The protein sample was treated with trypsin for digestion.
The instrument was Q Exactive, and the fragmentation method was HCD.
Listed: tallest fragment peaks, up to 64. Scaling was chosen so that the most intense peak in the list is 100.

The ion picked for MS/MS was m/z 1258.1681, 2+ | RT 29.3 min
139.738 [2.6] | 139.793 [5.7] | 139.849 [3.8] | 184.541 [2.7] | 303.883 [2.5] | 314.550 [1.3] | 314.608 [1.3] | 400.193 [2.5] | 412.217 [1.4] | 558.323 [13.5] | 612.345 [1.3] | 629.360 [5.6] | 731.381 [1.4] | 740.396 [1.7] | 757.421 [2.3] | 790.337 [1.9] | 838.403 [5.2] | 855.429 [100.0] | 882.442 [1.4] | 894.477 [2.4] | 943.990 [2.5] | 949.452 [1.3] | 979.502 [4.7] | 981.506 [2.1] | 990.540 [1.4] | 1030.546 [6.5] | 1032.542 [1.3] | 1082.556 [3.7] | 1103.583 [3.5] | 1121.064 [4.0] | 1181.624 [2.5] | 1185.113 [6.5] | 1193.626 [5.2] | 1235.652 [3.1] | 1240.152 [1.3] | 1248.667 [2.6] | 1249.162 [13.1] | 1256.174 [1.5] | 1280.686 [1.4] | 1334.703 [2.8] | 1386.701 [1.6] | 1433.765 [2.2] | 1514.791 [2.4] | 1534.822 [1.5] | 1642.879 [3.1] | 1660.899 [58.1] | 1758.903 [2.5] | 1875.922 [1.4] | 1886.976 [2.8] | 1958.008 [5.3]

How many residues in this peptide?
Its length is 23 residues.

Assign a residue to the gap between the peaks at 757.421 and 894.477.
The observed gap, 137.056, agrees with the residue mass of histidine (H), 137.059.

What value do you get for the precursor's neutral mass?
2514.322 Da, the result of (m/z minus 1.00728) times 2.

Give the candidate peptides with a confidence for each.
NILDRQDPPSVVVTSHQAPGEKK
Confidence: 0.99

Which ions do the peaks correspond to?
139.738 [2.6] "unassigned" | 139.793 [5.7] "unassigned" | 139.849 [3.8] "unassigned" | 184.541 [2.7] "unassigned" | 303.883 [2.5] "unassigned" | 314.550 [1.3] "unassigned" | 314.608 [1.3] "unassigned" | 400.193 [2.5] "internal DRQ" | 412.217 [1.4] "internal PGEK" | 558.323 [13.5] "y5" | 612.345 [1.3] "b5" | 629.360 [5.6] "y6" | 731.381 [1.4] "unassigned" | 740.396 [1.7] "b6" | 757.421 [2.3] "y7" | 790.337 [1.9] "unassigned" | 838.403 [5.2] "b7-NH3" | 855.429 [100.0] "b7" | 882.442 [1.4] "unassigned" | 894.477 [2.4] "y8" | 943.990 [2.5] "b17^2" | 949.452 [1.3] "unassigned" | 979.502 [4.7] "b18^2" | 981.506 [2.1] "y9" | 990.540 [1.4] "unassigned" | 1030.546 [6.5] "y19^2" | 1032.542 [1.3] "unassigned" | 1082.556 [3.7] "y10" | 1103.583 [3.5] "unassigned" | 1121.064 [4.0] "b21^2" | 1181.624 [2.5] "y11" | 1185.113 [6.5] "b22^2" | 1193.626 [5.2] "unassigned" | 1235.652 [3.1] "unassigned" | 1240.152 [1.3] "unassigned" | 1248.667 [2.6] "unassigned" | 1249.162 [13.1] "prec-H2O^2" | 1256.174 [1.5] "unassigned" | 1280.686 [1.4] "y12" | 1334.703 [2.8] "b12" | 1386.701 [1.6] "unassigned" | 1433.765 [2.2] "b13" | 1514.791 [2.4] "unassigned" | 1534.822 [1.5] "b14" | 1642.879 [3.1] "y16-H2O" | 1660.899 [58.1] "y16" | 1758.903 [2.5] "b16" | 1875.922 [1.4] "unassigned" | 1886.976 [2.8] "b17" | 1958.008 [5.3] "b18"

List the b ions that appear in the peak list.
b5, b6, b7, b12, b13, b14, b16, b17, b18, b21 and b22.

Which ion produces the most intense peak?
That peak, m/z 855.429, is b7: the first 7 residues (NILDRQD), charge 1+.

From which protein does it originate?
Zinc-alpha-2-glycoprotein (AZGP1, P25311), residues 199 to 221.